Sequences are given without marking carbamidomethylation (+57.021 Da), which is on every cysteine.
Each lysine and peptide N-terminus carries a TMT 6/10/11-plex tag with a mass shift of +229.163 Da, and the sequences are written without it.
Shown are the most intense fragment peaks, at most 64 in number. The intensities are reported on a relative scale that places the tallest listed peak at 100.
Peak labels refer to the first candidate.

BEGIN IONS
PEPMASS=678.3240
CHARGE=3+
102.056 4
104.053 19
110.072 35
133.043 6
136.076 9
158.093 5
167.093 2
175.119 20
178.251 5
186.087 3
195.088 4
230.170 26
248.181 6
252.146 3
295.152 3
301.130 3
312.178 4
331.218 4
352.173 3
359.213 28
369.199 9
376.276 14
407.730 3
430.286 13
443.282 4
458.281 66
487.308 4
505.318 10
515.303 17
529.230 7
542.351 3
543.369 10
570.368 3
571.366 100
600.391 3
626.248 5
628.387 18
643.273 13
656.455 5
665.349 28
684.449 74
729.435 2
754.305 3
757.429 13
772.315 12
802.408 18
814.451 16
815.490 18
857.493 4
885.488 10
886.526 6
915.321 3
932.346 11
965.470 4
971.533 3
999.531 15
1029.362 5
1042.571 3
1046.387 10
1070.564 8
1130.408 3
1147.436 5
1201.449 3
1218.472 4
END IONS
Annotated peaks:
* 175.119 = y1+
* 312.178 = y2+
* 369.199 = y3+
* 529.230 = y4+
* 643.273 = y5+
* 772.315 = y6+
* 932.346 = y7+
* 1046.387 = y8+
* 1147.436 = y9+
* 1218.472 = y10+
* 359.213 = b1+
* 458.281 = b2+
* 571.366 = b3+
* 684.449 = b4+
* 815.490 = b5+
* 886.526 = b6+
* 158.093 = y1-NH3+
* 295.152 = y2-NH3+
* 352.173 = y3-NH3+
* 626.248 = y5-NH3+
* 754.305 = y6-H2O+
* 915.321 = y7-NH3+
* 1029.362 = y8-NH3+
* 1130.408 = y9-NH3+
* 1201.449 = y10-NH3+
* 331.218 = a1+
* 430.286 = a2+
* 543.369 = a3+
* 656.455 = a4+
* 167.093 = internal GH-CO
* 195.088 = internal GH
* 102.056 = Imm-E
* 104.053 = Imm-M
* 110.072 = Imm-H
* 133.043 = Imm-C(cam)
* 230.170 = cleaved tag
What it could be:
#1 EVIIMATNCENCGHR (0.99)
Modifications: only the fixed ones
Molecular formula: C79[13C]4H138N25[15N]O27S3
Share of listed intensity explained: 70%
Bond coverage: 14 of 14
Species: Homo sapiens
Residues the ladder does not order: none

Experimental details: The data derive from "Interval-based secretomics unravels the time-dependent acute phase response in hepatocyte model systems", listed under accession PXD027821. Source organism: Homo sapiens. Experimental condition: material: secretome (cell culture supernatant). Digestion was done with trypsin. Note that the instrument was Q Exactive.